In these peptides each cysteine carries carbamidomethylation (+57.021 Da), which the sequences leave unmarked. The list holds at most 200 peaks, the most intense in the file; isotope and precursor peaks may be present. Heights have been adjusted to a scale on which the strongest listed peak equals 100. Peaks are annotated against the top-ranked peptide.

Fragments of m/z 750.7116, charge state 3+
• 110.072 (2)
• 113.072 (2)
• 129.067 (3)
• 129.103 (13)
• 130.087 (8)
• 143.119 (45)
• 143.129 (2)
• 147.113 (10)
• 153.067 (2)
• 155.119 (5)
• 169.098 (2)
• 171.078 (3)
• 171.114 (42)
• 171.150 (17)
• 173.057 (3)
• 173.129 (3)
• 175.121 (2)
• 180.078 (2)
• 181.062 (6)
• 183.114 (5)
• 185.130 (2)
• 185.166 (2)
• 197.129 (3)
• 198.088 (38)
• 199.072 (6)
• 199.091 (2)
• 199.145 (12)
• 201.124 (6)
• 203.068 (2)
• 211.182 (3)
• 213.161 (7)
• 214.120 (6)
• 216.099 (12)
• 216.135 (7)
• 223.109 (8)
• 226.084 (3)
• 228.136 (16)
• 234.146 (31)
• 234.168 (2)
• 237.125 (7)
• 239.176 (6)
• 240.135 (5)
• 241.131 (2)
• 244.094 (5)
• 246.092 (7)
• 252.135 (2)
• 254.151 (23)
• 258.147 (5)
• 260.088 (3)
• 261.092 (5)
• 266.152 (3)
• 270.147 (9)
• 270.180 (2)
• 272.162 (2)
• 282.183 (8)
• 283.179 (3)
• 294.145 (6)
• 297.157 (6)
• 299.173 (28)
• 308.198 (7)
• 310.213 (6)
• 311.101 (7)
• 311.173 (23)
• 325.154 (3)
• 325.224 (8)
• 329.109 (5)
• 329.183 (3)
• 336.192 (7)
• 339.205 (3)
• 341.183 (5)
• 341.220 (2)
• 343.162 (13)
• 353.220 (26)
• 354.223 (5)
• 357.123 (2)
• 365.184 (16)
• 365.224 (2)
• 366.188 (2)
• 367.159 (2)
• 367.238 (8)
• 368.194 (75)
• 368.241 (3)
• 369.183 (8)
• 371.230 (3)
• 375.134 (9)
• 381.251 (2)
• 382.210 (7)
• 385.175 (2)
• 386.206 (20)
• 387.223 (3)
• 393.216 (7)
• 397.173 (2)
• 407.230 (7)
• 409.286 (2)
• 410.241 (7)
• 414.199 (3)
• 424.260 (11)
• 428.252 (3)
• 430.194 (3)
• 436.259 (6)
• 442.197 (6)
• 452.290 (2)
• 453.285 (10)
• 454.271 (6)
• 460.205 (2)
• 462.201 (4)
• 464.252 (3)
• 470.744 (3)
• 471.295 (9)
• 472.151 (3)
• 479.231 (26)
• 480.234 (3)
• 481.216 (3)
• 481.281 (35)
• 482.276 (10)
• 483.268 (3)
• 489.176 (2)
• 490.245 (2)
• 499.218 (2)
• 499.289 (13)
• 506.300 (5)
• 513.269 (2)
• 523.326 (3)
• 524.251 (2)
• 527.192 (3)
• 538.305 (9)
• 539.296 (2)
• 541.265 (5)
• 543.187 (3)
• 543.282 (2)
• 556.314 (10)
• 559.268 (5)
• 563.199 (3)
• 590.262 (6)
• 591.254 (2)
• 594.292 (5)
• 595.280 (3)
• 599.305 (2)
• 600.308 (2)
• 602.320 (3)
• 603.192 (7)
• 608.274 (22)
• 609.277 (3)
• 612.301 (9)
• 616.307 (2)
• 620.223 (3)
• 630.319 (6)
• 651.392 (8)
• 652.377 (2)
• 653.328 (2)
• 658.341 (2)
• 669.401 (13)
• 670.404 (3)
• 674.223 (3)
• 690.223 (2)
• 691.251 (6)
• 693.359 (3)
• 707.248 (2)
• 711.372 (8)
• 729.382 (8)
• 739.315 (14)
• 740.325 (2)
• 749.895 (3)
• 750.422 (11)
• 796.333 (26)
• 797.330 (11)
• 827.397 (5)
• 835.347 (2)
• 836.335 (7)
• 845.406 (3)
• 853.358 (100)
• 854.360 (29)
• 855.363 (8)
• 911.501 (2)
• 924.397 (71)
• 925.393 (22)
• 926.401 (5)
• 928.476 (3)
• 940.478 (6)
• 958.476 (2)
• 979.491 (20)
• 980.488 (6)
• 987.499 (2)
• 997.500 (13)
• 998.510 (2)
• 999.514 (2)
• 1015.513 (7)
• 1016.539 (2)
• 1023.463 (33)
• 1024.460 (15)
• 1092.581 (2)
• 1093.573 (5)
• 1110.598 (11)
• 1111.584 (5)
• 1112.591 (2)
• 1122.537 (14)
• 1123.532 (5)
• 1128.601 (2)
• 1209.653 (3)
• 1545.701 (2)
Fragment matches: int. AG (129.067), y1-18 (129.103), y1-17 (130.087), a2 (143.119), y1 (147.113), b2 (171.114), int. VV-28 (171.150), int. GD (173.057), int. SI-28 (173.129), int. SI-18 (183.114), int. IV-28 (185.166), int. QS-18 (198.088), int. QS-18+i (199.091), int. VV (199.145), int. SI (201.124), int. DS (203.068), int. IV (213.161), int. QS (216.099), y2-18 (216.135), int. EN-18 (226.084), int. VQ (228.136), y2 (234.146), int. SIG-18 (240.135), int. EN (244.094), int. NM (246.092), int. SIG (258.147), int. GDS (260.088), int. ME (261.092), int. VVA (270.180), b3 (299.173), int. QSI-18 (311.173), int. QSI (329.183), int. IGIG (341.220), int. GIGD (343.162), int. MEN-18 (357.123), y3 (365.184), y3+i (366.188), b4-18 (368.194), int. SIGI (371.230), int. MEN (375.134), b4 (386.206), int. SSIV (387.223), int. VQSI (428.252), y4-17 (462.201), a5 (471.295), y4 (479.231), y4+i (480.234), b5-18 (481.281), b5 (499.289), b6-18 (538.305), b6 (556.314), y5-18 (590.262), y5 (608.274), y5+i (609.277), b7-18 (651.392), b7 (669.401), b7+i (670.404), y6 (739.315), y7 (796.333), y7+i (797.330), y8-18 (835.347), y8-17 (836.335), y8 (853.358), y8+i (854.360), y8+2i (855.363), y9 (924.397), y9+i (925.393), y9+2i (926.401), b10 (928.476), b11-18 (997.500), b11-18+i (998.510), b11-18+2i (999.514), b11 (1015.513), y10 (1023.463), y10+i (1024.460), y11 (1122.537), y11+i (1123.532), b12 (1128.601), b13-18 (1209.653)
Sequence: AVQSIGIGDSSIVVAGGMENMSK, probability 0.99
Modified residues: none; Molecular formula: C93H160N26O34S2; Theoretical neutral mass: 2249.1032 Da; Matched intensity: 66%; From protein: Acetyl-CoA acetyltransferase, cytosolic (ACAT2, Q9BWD1); Precursor neutral mass: 2249.113 Da; Residues the ladder does not order: A1-V2, G8-S10

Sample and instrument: Sample species: Homo sapiens. Fragmentation used: HCD.